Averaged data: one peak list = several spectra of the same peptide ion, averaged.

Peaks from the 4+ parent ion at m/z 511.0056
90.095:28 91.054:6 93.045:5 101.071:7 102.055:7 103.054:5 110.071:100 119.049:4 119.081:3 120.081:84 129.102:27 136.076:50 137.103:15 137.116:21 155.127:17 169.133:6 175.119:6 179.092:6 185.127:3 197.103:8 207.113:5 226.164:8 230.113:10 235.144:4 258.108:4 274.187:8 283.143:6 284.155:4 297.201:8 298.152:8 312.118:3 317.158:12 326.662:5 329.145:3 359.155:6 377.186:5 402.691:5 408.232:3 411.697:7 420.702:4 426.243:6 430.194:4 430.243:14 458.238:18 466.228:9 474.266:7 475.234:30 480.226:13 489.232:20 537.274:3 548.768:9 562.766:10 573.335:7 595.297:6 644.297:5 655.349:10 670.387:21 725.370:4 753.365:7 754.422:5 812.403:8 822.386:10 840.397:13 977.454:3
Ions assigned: {"101.071": "Imm-Q", "102.055": "Imm-E", "110.071": "Imm-H", "120.081": "Imm-F", "136.076": "Imm-Y", "137.116": "y1-H2O", "155.127": "y1", "226.164": "y2", "230.113": "int. TQ", "258.108": "int. QE", "297.201": "y3", "298.152": "b5 2+", "326.662": "b6 2+", "329.145": "int. QEA", "359.155": "int. TQE", "377.186": "b7 2+", "408.232": "y4-H2O", "411.697": "b8-H2O 2+", "420.702": "b8 2+", "426.243": "y4", "430.194": "int. TQEA", "430.243": "a4", "458.238": "b4", "480.226": "b9-H2O 2+", "489.232": "b9 2+", "537.274": "y5-NH3", "562.766": "b10 2+", "595.297": "b5", "644.297": "b11 2+", "655.349": "y6", "725.370": "a7", "753.365": "b7", "754.422": "y7", "812.403": "a8", "822.386": "b8-H2O", "840.397": "b8", "977.454": "b9"}
Proposed sequence: R[Label:13C(6)15N(4)]YGAHGTSHFYVTQEAAK[Label:13C(6)15N(2)] (0.99)
Modified residues: a heavy SILAC label on R1 and a heavy SILAC label on K18 | Monoisotopic mass: 2039.9932 Da | Explained intensity: 67% | Protein match: Acetate kinase (ackA, P0A6A3) | Location: 178-195 | Protein's organism: Escherichia coli | Order not fixed by the main ion series: R1-A4, T13-Q14

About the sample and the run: The sample comes from Escherichia coli. Fragmented using HCD.